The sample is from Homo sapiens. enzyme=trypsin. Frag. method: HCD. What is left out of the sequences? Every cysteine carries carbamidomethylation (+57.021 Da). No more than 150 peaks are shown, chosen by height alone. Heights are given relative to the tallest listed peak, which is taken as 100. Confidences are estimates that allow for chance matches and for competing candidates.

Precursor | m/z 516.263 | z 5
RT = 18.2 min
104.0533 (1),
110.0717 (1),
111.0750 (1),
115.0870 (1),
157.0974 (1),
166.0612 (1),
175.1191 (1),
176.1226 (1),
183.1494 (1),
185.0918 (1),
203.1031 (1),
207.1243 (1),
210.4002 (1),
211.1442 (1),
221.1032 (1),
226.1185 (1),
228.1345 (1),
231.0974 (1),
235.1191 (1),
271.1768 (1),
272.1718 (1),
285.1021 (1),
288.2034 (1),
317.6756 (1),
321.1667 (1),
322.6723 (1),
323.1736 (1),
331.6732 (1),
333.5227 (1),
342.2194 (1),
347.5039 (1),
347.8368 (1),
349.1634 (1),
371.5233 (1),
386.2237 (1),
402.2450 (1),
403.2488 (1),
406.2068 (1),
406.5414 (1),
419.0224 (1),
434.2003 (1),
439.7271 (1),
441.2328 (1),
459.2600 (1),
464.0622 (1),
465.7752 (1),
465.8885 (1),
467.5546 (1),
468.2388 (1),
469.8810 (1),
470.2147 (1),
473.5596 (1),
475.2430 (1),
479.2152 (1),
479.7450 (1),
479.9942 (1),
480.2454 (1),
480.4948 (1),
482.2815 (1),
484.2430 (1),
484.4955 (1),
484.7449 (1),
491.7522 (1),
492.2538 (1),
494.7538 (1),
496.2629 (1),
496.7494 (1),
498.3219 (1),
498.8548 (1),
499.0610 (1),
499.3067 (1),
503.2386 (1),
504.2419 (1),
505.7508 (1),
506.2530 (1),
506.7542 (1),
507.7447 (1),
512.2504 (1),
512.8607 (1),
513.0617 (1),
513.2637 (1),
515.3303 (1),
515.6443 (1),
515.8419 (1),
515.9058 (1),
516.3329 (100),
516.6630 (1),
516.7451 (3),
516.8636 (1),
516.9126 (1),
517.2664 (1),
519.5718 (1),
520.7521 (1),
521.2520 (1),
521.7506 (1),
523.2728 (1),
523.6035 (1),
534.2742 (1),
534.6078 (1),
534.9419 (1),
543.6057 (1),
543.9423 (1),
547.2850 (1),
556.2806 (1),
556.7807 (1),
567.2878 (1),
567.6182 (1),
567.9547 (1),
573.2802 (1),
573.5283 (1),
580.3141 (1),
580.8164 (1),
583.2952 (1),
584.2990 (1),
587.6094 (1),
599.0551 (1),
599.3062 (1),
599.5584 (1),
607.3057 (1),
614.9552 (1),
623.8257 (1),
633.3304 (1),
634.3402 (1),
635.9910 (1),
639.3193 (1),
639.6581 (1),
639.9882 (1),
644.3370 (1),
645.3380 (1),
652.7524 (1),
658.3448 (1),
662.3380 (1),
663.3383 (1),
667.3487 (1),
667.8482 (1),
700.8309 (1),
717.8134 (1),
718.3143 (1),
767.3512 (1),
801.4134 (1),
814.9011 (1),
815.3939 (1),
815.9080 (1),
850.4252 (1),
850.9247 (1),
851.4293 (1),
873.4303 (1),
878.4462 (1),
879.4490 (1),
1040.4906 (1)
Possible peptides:
1) SPSRPHPGGHPHSSPLAPHPISGDR 0.99
Modifications: none; Theoretical neutral mass: 2576.2745 Da; Source protein: Structure-specific endonuclease subunit SLX4 (SLX4, Q8IY92)
Annotated peaks: 110.0717 is immonium H, 111.0750 is immonium H+i, 157.0974 is a2, 175.1191 is y1, 176.1226 is y1+i, 183.1494 is internal-PL-CO, 185.0918 is b2, 207.1243 is internal-PH-CO, 211.1442 is internal-PL, 235.1191 is internal-PH, 322.6723 is y6(2+), 323.1736 is y6(2+)+i, 331.6732 is b6(2+), 349.1634 is internal-HPGG, 434.2003 is y4, 439.7271 is y8(2+), 473.5596 is b14(3+), 475.2430 is y9(2+), 496.7494 is b10-H2O(2+), 498.8548 is y24(5+), 505.7508 is b10(2+), 506.2530 is b10(2+)+i, 506.7542 is b10(2+)+2i, 512.8607 is precursor-NH3(5+), 513.0617 is precursor-NH3(5+)+i, 513.2637 is precursor-NH3(5+)+2i, 523.2728 is y15(3+), 523.6035 is y15(3+)+i, 543.6057 is b16(3+), 543.9423 is b16(3+)+i, 547.2850 is y5, 567.2878 is b17(3+), 567.6182 is b17(3+)+i, 567.9547 is b17(3+)+2i, 580.3141 is y11(2+), 580.8164 is y11(2+)+i, 623.8257 is y12(2+), 634.3402 is a6, 639.3193 is y19(3+), 644.3370 is y6, 645.3380 is y6+i, 658.3448 is y13-H2O(2+), 662.3380 is b6, 663.3383 is b6+i, 667.3487 is y13(2+), 667.8482 is y13(2+)+i, 700.8309 is b14-H2O(2+), 814.9011 is b16(2+), 850.4252 is b17(2+), 850.9247 is b17(2+)+i, 851.4293 is b17(2+)+2i, 873.4303 is b9, 878.4462 is y8, 879.4490 is y8+i